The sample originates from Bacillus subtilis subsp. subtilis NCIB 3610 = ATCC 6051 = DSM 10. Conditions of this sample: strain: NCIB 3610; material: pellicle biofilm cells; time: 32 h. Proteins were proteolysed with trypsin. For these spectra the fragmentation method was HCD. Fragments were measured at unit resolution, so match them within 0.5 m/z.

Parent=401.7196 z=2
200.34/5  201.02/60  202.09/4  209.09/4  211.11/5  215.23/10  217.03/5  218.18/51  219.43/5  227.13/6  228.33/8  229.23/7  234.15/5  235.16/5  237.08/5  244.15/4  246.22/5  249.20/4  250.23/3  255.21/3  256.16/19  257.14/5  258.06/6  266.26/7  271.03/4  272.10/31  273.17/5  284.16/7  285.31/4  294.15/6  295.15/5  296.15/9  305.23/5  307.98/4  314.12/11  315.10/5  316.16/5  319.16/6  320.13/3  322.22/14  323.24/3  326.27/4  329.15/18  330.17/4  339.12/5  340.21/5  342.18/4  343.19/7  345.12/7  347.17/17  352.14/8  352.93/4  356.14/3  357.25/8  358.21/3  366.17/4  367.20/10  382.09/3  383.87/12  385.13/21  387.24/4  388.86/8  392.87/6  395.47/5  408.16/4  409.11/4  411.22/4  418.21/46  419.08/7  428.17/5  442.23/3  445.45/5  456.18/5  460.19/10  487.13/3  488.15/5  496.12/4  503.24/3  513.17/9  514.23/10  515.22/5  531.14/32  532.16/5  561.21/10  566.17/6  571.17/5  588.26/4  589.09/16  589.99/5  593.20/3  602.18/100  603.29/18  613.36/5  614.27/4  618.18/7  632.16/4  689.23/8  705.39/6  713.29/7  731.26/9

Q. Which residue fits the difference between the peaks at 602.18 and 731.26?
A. It works out to 129.08, which fits glutamate (E) (residue mass 129.04).

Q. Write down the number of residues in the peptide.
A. Number of residues: 8.

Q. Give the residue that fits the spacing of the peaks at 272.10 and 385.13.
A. gap=113.03; residue=leucine or isoleucine (L/I); residue mass=113.08

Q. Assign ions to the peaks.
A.
y6: 602.18
b2: 201.02
y2: 218.18
y4: 418.21
y5: 531.14
b3: 272.10
b4: 385.13
y6 M+1: 603.29
y3-H2O: 329.15
y3: 347.17
y5-NH3: 514.23
b4-H2O: 367.20
y7: 731.26
y7-H2O: 713.29
y4 M+1: 419.08
b5: 456.18
y5 M+1: 532.16

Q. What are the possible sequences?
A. AEALAEAK
Probability correct: 99%